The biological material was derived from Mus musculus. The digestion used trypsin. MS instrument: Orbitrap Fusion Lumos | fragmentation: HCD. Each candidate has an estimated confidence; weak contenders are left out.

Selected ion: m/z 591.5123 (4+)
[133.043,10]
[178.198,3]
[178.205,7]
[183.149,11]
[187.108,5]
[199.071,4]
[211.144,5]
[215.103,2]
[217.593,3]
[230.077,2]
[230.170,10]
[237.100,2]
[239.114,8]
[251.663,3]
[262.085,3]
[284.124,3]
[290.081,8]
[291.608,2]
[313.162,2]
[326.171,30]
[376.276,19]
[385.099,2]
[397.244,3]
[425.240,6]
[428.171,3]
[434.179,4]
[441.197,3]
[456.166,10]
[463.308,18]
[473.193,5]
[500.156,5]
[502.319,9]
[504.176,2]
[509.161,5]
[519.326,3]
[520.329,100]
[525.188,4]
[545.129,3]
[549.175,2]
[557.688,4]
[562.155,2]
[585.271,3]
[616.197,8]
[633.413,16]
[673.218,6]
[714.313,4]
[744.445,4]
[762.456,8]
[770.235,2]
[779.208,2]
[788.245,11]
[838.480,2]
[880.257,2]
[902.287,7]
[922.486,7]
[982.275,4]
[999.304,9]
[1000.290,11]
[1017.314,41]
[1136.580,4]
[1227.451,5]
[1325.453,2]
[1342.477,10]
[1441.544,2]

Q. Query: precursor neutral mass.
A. 2362.020 Da [(m/z − 1.00728) × 4].

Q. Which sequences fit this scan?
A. HTGC(cam)C(cam)GDNDPIDVC(cam)EIGSK(tmt)
Reliability: almost certain, 99%
Close rivals: none

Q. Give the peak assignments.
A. imm C(cam) = 133.04, internal-PI-CO = 183.15, internal-DV-CO = 187.11, internal-PI = 211.14, internal-DV = 215.10, internal-DN = 230.08, whole tag = 230.17, b2 = 239.11, y3-H2O^2 = 251.66, internal-C(cam)E-CO = 262.09, internal-C(cam)E = 290.08, internal-DPI = 326.17, y1 = 376.28, internal-PIDV = 425.24, a4 = 428.17, internal-DPID = 441.20, b4 = 456.17, y2 = 463.31, b9-H2O^2 = 500.16, y3-H2O = 502.32, internal-DVC(cam)E = 504.18, b9^2 = 509.16, y3 = 520.33, b10-NH3^2 = 549.18, b10^2 = 557.69, internal-PIDVC(cam) = 585.27, b5 = 616.20, y4 = 633.41, b6 = 673.22, internal-PIDVC(cam)E = 714.31, y5-H2O = 744.45, y5 = 762.46, b7-H2O = 770.24, b7 = 788.25, b8 = 902.29, y6 = 922.49, b9-H2O = 999.30, b9-NH3 = 1000.29, b9 = 1017.31, y8 = 1136.58, b11 = 1227.45, b12-NH3 = 1325.45, b12 = 1342.48, b13 = 1441.54

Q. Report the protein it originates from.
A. Inorganic pyrophosphatase (Ppa1, Q9D819), residues 110 to 128.

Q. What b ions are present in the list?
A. b2, b4, b5, b6, b7, b8, b9, b10, b11, b12 and b13.